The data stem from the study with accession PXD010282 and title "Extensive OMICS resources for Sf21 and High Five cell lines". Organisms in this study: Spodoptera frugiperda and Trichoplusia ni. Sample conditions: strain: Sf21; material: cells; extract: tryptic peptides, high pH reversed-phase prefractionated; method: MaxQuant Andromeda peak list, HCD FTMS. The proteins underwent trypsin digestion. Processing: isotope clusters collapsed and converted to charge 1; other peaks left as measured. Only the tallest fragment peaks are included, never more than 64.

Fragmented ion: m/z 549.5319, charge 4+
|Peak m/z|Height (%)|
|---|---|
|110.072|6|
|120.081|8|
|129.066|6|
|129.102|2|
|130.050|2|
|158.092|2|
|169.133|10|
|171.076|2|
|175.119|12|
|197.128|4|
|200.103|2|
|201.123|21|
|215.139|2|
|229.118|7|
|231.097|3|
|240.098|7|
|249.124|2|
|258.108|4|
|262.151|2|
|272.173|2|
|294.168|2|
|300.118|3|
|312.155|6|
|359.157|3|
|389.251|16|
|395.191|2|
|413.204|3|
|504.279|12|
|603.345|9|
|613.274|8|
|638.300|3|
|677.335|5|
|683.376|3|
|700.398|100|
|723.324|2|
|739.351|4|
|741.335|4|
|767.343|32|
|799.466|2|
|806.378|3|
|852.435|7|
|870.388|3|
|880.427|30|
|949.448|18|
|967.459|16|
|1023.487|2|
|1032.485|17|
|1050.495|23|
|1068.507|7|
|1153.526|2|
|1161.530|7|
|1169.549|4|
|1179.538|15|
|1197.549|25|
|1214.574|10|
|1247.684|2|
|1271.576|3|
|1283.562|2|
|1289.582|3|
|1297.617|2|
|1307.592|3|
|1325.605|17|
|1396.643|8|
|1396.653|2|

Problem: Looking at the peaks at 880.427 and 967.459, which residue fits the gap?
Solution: The separation is 87.032, consistent with serine (S) at residue mass 87.032.

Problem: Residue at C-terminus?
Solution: R, arginine.

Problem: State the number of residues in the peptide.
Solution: 19 amino acid residues.

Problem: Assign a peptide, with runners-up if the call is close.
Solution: HRTENEISTEQAVPVDTLR
Reliability: 99%

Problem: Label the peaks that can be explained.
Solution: [(175.119, "y1"), (389.251, "y3"), (504.279, "y4"), (603.345, "y5"), (700.398, "y6"), (799.466, "y7"), (294.168, "b2"), (638.300, "b5"), (767.343, "b6"), (880.427, "b7"), (967.459, "b8"), (1068.507, "b9"), (1197.549, "b10"), (1325.605, "b11"), (1396.643, "b12"), (158.092, "y1-NH3"), (683.376, "y6-NH3"), (949.448, "b8-H2O"), (1050.495, "b9-H2O"), (1179.538, "b10-H2O"), (1307.592, "b11-H2O"), (739.351, "b13-H2O^2+"), (852.435, "a7"), (1169.549, "a10"), (1297.617, "a11"), (169.133, "internal-VP-CO"), (197.128, "internal-VP"), (200.103, "internal-QA"), (201.123, "internal-IS"), (215.139, "internal-TL"), (231.097, "internal-TE"), (240.098, "internal-EQ-H2O"), (258.108, "internal-EQ"), (312.155, "internal-PVD"), (359.157, "internal-TEQ"), (413.204, "internal-PVDT"), (110.072, "imm. H")]

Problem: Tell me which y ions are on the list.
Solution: y1, y3, y4, y5, y6 and y7.

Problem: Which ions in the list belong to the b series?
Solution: b2, b5, b6, b7, b8, b9, b10, b11 and b12.

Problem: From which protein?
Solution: Cytochrome b-c1 complex subunit Rieske, mitochondrial (LOC118273531, A0A650AV40, Spodoptera frugiperda), residues 175 to 193.